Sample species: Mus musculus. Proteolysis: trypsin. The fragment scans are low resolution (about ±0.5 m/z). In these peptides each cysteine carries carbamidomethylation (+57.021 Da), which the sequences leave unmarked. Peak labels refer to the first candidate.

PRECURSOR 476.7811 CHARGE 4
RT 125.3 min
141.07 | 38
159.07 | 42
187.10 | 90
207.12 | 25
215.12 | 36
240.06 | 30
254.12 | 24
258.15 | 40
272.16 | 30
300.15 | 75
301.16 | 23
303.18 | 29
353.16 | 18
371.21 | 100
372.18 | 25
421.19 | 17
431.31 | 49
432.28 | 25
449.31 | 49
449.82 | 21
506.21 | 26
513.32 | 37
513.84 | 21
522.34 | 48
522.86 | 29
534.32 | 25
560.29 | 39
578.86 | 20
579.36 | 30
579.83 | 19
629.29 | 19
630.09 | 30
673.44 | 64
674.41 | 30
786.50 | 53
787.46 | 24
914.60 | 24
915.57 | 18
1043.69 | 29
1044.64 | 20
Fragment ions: 303.18 -> y_2+; 431.31 -> y_3+; 560.29 -> y_4+; 673.44 -> y_5+; 786.50 -> y_6+; 914.60 -> y_7+; 1043.69 -> y_8+; 522.34 -> y_8++; 578.86 -> y_9++; 300.15 -> b_2+; 371.21 -> b_3+; 534.32 -> b_4+; 353.16 -> b_3-H2O+; 272.16 -> a_2+; 629.29 -> b_5-H2O+ or y_10++; 159.07 -> imm(W); 372.18 -> b_3+ M+1; 674.41 -> y_5+ M+1; 787.46 -> y_6+ M+1; 1044.64 -> y_8+ M+1
Peptide candidates:
  LWAYLTIEQLLEKRK	0.99
Molecular formula: C90H146N22O23
Calculated mass: 1903.0931 Da
Share of listed intensity explained: 55%
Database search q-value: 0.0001
Protein's organism: Mus musculus
Stretches of unproven order: L1-W2, L5-T6, R14-K15